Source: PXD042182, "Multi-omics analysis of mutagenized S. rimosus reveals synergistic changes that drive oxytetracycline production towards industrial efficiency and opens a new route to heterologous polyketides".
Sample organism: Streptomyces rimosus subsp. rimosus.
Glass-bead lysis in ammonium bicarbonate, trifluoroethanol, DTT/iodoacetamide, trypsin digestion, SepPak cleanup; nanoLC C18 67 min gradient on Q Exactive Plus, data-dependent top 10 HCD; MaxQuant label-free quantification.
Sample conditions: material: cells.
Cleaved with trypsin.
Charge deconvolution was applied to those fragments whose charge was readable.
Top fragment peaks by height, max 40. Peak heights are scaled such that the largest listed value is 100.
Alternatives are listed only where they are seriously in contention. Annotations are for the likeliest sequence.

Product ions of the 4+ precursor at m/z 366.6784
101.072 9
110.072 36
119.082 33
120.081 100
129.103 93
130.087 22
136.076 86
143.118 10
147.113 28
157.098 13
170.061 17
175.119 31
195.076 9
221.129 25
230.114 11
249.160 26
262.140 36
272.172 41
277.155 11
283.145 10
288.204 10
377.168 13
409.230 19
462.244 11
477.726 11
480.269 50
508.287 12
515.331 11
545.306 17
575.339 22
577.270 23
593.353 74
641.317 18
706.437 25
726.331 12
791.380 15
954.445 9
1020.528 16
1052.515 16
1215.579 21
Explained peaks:
imm. H 110.072
imm. F 120.081
y1-H2O 129.103
y1-NH3 130.087
imm. Y 136.076
y1 147.113
a2 221.129
y2 262.140
y3 377.168
y9 1052.515
y10 1215.579
Putative peptide: TFYDRPHGIDDK (90%)
Modified residues: none
Formula: C65H94N18O21
Calculated monoisotopic mass: 1462.6841 Da
Precursor mass error: +0.3 ppm
Precursor neutral mass: 1462.684 Da
Order taken from the database: T1-F2, D4-I9